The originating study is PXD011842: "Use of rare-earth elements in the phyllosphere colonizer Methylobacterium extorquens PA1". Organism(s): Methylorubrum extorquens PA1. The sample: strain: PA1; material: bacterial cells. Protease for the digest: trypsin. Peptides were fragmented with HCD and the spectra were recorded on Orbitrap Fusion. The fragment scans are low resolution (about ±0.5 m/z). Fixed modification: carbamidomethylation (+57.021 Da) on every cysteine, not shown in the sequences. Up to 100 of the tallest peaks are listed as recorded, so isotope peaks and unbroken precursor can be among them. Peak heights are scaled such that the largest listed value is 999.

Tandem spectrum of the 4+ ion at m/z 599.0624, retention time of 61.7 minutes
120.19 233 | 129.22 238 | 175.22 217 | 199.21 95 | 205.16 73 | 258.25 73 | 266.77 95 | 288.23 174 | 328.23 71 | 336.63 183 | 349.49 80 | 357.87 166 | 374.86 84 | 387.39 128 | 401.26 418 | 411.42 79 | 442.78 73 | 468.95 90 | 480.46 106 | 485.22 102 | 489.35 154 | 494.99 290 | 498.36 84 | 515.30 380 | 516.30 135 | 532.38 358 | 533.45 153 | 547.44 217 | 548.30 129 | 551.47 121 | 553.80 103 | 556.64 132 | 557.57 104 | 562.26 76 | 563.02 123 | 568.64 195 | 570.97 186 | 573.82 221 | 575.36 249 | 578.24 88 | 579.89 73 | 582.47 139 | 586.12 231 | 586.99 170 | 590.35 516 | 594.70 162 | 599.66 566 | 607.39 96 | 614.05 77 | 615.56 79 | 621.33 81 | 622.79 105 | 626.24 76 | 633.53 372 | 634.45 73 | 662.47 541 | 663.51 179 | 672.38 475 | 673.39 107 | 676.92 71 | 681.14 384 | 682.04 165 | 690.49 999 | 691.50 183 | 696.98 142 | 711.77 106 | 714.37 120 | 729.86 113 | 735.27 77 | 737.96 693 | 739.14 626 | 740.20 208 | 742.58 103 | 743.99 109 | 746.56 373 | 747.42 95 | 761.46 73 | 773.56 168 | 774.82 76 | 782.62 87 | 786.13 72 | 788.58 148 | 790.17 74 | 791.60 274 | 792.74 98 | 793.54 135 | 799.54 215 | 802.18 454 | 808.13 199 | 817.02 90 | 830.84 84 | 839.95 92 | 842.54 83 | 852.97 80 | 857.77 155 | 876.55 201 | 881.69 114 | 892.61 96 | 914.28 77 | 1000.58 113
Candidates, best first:
1) KGTLDFVDNRVDNQTGTMLLR [99%]
Modifications: none | Calculated monoisotopic mass: 2392.2169 Da | Bond coverage: 14 of 20 | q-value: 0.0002
Marked peaks: y1 (175.22), y2 (288.23), y3 (401.26), y4 (532.38), y5 (633.53), y6 (690.49), y7 (791.60), y14++ (817.02), b5 (515.30), b5++ (258.25), b6 (662.47), b7 (761.46), b8 (876.55), b10++ (573.82), b12++ (681.14), b13++ (737.96), b14++ (802.18), y7-H2O (773.56), b5-NH3 (498.36), F immonium (120.19), b5 isotope (516.30), y4 isotope (533.45), b6 isotope (663.51), y6 isotope (691.50), y7 isotope (792.74)